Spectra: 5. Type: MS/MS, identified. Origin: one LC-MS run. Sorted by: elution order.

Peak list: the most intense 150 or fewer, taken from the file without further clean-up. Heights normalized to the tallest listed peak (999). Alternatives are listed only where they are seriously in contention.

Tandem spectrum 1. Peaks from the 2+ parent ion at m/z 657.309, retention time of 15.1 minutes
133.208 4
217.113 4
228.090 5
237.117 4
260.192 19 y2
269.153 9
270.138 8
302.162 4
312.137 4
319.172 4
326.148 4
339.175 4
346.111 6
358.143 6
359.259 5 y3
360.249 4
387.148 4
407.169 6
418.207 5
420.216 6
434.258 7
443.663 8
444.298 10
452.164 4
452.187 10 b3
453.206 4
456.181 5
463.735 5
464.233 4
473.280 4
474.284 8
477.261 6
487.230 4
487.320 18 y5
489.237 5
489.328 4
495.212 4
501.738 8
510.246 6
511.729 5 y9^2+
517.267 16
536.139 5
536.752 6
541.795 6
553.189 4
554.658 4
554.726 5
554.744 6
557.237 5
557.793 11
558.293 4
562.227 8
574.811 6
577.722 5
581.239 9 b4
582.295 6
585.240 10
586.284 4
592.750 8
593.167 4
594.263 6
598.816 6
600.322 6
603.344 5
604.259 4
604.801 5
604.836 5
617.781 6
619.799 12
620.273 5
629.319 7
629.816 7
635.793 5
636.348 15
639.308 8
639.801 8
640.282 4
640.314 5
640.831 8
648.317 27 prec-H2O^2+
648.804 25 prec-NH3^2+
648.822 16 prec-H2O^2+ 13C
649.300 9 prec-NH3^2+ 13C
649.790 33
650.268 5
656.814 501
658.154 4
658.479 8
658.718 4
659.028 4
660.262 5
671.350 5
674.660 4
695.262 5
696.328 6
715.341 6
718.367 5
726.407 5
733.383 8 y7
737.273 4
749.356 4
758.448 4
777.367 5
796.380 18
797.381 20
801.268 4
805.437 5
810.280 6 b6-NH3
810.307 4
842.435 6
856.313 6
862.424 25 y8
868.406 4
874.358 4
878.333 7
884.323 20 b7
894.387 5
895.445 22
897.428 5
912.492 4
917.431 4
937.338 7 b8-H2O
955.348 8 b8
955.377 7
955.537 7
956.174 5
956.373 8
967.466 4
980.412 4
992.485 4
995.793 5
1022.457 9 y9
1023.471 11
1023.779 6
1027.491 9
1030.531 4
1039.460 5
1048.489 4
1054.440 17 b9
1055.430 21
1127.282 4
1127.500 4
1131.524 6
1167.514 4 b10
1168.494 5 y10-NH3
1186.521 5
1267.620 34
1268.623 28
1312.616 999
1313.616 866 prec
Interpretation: KYC[+57.0215]EMDGAVIK
Match probability: 0.90
Backbone bonds with an ion: 8 of 10; Precursor neutral mass: 1312.603 Da

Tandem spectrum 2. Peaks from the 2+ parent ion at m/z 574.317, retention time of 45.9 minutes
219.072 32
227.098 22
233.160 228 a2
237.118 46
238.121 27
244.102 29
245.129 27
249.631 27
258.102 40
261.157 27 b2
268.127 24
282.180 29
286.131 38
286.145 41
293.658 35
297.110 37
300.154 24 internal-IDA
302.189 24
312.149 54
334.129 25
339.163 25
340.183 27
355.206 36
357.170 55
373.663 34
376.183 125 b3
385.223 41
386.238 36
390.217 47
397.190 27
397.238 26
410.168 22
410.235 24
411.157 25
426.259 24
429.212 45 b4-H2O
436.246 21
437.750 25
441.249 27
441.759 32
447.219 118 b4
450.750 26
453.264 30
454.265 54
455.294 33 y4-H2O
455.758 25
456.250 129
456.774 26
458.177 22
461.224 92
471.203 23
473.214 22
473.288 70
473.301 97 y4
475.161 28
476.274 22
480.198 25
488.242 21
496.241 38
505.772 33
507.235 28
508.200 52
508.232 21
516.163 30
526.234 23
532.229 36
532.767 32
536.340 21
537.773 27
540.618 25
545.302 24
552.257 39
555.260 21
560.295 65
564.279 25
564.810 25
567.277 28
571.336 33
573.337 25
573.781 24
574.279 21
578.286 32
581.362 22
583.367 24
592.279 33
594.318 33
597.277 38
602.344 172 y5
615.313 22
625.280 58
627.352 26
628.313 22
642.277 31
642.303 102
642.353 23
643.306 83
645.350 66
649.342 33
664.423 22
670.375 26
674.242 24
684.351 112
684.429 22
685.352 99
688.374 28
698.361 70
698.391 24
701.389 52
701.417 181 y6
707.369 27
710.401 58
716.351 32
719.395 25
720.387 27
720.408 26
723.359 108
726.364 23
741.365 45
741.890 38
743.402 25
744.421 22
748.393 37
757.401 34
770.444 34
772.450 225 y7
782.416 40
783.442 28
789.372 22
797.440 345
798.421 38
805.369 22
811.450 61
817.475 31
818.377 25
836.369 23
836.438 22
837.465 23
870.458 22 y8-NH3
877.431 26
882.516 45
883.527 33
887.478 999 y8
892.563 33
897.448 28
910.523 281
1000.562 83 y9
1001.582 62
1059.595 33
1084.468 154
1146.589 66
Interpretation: FIDAVEQVVK
Match probability: 0.99
Backbone bonds with an ion: 6 of 9; Precursor neutral mass: 1146.619 Da

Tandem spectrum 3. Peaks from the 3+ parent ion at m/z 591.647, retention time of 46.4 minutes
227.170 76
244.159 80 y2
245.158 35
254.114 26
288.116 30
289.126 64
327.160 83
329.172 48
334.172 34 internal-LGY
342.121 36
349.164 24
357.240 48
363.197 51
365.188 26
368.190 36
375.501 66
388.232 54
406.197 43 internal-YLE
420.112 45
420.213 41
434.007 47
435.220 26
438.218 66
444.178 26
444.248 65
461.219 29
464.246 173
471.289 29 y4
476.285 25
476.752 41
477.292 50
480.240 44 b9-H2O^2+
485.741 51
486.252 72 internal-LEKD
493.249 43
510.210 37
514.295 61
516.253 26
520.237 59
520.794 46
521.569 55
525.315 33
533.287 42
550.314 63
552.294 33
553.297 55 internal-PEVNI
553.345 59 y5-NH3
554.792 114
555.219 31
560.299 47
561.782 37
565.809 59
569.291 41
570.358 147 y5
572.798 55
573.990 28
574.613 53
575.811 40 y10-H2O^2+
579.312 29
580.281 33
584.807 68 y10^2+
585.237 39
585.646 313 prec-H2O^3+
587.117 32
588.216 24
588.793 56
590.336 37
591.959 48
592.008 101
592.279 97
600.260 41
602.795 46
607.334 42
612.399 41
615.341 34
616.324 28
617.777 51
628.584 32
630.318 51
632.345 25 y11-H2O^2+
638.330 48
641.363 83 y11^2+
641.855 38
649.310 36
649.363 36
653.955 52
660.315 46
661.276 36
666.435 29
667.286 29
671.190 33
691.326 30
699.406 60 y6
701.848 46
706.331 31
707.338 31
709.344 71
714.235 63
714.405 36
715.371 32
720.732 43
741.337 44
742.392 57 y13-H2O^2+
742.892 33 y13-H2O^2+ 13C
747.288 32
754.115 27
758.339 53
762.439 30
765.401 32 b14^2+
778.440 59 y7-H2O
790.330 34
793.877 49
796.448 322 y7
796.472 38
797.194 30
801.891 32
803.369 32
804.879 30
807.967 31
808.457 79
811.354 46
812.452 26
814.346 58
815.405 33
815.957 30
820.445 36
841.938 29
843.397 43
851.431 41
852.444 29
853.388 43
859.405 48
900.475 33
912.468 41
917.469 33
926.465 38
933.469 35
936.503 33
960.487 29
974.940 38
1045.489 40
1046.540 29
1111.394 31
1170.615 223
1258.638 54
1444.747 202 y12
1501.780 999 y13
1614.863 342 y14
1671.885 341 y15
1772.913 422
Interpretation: TGLGYLEKDPEVNIPK
Match probability: 0.99
Backbone bonds with an ion: 11 of 15; Precursor neutral mass: 1771.919 Da

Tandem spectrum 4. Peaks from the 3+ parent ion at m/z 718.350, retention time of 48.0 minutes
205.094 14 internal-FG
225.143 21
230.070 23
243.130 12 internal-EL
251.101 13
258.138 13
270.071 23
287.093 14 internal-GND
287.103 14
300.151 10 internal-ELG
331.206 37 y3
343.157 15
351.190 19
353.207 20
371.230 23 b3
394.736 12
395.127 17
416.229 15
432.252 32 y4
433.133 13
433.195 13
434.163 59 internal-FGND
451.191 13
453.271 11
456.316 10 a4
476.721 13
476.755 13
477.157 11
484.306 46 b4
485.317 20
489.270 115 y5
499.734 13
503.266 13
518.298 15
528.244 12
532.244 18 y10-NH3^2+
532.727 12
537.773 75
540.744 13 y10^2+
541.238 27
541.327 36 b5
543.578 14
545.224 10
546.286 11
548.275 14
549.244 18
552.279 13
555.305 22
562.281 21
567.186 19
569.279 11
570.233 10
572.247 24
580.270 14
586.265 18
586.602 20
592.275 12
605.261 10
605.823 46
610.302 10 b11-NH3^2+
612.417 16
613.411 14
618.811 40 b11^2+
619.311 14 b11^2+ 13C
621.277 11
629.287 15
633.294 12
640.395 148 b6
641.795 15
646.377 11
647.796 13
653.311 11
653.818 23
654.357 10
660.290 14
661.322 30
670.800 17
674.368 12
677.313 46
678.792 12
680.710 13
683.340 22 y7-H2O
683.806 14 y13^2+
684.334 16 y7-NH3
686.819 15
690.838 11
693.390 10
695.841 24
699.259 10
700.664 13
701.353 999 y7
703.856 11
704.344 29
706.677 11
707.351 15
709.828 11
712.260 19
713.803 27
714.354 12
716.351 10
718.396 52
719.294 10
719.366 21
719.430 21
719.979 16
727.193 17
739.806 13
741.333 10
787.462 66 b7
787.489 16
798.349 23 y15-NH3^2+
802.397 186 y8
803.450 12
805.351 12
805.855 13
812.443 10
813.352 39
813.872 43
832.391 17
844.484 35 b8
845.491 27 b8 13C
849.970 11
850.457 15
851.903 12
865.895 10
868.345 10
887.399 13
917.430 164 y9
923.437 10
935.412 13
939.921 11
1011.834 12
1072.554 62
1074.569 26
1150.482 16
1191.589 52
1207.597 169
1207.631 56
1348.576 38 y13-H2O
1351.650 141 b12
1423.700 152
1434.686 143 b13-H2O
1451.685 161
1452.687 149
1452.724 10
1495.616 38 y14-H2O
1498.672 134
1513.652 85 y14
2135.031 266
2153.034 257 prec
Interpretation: LKELGVFGNDYDTPDGTGVR
Match probability: 0.99
Backbone bonds with an ion: 13 of 19; Precursor neutral mass: 2152.028 Da

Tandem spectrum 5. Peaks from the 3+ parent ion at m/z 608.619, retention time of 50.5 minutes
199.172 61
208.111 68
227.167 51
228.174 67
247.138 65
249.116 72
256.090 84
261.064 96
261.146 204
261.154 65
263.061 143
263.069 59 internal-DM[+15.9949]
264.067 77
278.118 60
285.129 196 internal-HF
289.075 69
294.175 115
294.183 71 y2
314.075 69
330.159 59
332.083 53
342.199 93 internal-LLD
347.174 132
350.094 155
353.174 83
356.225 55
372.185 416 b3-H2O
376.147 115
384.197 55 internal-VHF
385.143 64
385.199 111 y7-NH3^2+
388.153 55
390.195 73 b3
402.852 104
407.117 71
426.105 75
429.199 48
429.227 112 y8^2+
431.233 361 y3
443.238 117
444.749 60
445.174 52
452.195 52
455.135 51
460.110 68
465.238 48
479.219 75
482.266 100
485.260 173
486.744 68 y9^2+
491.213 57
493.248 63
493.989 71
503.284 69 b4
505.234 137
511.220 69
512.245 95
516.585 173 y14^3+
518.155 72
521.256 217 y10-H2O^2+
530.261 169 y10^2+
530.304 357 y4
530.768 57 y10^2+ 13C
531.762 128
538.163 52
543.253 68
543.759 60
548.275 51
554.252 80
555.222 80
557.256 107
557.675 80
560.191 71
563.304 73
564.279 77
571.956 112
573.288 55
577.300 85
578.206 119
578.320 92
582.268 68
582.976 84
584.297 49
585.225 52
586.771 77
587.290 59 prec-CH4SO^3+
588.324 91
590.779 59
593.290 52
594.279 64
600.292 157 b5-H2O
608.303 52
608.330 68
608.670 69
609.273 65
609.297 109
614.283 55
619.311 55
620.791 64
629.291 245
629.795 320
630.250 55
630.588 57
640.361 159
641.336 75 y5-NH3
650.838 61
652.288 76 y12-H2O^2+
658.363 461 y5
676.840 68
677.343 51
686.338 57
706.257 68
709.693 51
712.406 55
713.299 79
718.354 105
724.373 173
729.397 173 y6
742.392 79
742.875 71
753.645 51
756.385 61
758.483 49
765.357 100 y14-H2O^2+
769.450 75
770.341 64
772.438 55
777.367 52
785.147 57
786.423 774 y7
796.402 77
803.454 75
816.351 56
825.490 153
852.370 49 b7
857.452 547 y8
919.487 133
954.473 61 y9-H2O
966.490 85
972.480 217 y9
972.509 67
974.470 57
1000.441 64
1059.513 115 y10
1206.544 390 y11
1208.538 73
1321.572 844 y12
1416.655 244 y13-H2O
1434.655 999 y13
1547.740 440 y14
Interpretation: EFLLDM[+15.9949]SDAGAQVHFK
Match probability: 0.99
Backbone bonds with an ion: 13 of 15; Precursor neutral mass: 1822.835 Da

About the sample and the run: The peptides come from proteins digested with trypsin.